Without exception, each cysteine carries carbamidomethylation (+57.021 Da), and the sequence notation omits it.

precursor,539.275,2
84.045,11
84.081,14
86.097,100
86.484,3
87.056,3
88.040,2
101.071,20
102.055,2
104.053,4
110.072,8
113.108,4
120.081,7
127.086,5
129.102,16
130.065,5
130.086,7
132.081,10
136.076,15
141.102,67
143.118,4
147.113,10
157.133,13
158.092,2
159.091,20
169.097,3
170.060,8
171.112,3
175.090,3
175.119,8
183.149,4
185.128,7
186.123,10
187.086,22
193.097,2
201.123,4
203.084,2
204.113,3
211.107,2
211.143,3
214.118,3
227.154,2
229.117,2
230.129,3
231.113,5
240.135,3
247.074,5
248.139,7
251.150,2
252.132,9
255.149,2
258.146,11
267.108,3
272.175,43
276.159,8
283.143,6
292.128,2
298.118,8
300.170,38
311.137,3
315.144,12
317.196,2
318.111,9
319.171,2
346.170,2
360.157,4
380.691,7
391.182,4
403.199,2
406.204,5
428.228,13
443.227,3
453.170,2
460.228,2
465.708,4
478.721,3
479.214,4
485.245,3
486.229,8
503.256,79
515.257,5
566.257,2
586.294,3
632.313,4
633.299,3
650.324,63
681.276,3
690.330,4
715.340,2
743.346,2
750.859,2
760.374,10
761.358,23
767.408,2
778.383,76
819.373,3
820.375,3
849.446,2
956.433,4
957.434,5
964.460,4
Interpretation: LWQFPSGSR [0.99]
Mods: none | Elemental formula: C50H72N14O13 | Calculated mass: 1076.5403 Da | Cleavages seen: 7 of 8 | Protein: Uncharacterized protein (PBR_1709, D8DV93) | Protein positions: 782-790 | Precursor neutral mass: 1076.535 Da | Stretches of unproven order: G7-S8
Identified fragments:
84.045 → immonium Q-NH3
86.097 → immonium L/I
101.071 → immonium Q
120.081 → immonium F
158.092 → y1-NH3
159.091 → immonium W
175.119 → y1
252.132 → y5 2+
272.175 → a2
300.170 → b2
315.144 → internal WQ
319.171 → y3
380.691 → y7-H2O 2+
406.204 → y4
428.228 → b3
485.245 → y5-H2O
486.229 → y5-NH3
503.256 → y5
632.313 → y6-H2O
633.299 → y6-NH3
650.324 → y6
760.374 → y7-H2O
761.358 → y7-NH3
778.383 → y7
964.460 → y8
Probable co-eluting peptide: IAMDLLHEGEIDEK, 3+, precursor 538.27. Ions: y1 147.113, b2 185.128, y3 391.182, y6 690.330, y7 819.373, y8 956.433

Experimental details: The sample analysed here came from Segatella baroniae B14. The sample: strain: B14; material: cells; medium: M2-B. The digest was prepared with trypsin. The spectra come from Q Exactive HF, and fragmentation was by HCD.